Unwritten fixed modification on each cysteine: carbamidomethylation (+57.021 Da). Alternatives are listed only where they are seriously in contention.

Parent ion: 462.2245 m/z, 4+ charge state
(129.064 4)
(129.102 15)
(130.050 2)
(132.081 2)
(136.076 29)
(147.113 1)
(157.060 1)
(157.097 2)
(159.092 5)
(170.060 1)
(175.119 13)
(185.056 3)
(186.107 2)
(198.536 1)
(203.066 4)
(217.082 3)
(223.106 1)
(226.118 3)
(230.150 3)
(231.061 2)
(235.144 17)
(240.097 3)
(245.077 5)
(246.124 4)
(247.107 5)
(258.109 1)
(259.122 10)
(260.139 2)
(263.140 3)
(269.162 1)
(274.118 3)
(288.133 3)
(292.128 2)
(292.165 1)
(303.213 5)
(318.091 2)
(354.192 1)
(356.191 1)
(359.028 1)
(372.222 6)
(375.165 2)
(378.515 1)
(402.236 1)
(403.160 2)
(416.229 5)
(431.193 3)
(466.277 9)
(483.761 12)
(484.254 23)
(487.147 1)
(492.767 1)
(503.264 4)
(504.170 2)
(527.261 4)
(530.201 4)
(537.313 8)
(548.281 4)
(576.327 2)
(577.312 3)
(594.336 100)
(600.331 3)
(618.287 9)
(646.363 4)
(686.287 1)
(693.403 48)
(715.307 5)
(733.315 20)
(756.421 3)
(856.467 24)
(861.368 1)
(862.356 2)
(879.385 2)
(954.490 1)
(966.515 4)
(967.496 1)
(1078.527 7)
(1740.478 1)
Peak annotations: y1 +R = 175.119; y2 +K = 303.213; y3 +Y = 466.277; y4 +A = 537.313; y4²⁺ = 269.162; y5 +G = 594.336; y6 +V = 693.403; y7 +Y = 856.467; y8²⁺ +Q = 492.767; b2 +KT = 230.150; b3 +W = 416.229; b4 +S = 503.264; b5 +D = 618.287; b6 +D = 733.315; b7 +E = 862.356; y5-NH3 = 577.312; y8-NH3 = 967.496; y8-NH3²⁺ = 484.254; y9-H2O²⁺ = 548.281; b6-H2O = 715.307; internal VG-CO = 129.102; internal VG = 157.097; internal SD-H2O = 185.056; internal SD = 203.066; internal DE-CO = 217.082; internal DD = 231.061; internal YV-CO = 235.144; internal EQ-H2O = 240.097; internal DE = 245.077; internal WS-CO = 246.124; internal EQ = 258.109; internal TW-CO = 260.139; internal YV = 263.140; internal WS = 274.118; internal TW = 288.133; internal QY = 292.128; internal YK = 292.165; internal SDD = 318.091; internal TWS = 375.165; internal WSDD = 504.170; imm. Y = 136.076; imm. W = 159.092
Assignment: KTWSDDEQYVGAYKR (0.99)
Calculated monoisotopic mass: 1844.8693 Da; Error: -0.2 ppm; Backbone bonds with an ion: 13 of 14; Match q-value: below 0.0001; Species: Sordaria macrospora; Neutral mass: 1844.869 Da
Probably mixed in: AHSSM[Oxidation]VGVDLPQK [z=3] - y1 = 147.113; y3 = 372.222; b5 = 530.201; y5 = 600.331; b7 = 686.287; y7 = 756.421

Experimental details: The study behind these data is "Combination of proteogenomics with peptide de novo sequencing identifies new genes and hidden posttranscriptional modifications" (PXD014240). Origin (species): Sordaria macrospora. Sample conditions: strain: R19027 (wild type); genotype: wild type; genome: PRJNA391581; material: mycelium; time: 7 days; medium: BMM liquid medium; method: trypsin digestion, pH 8. Cleavage enzyme: trypsin.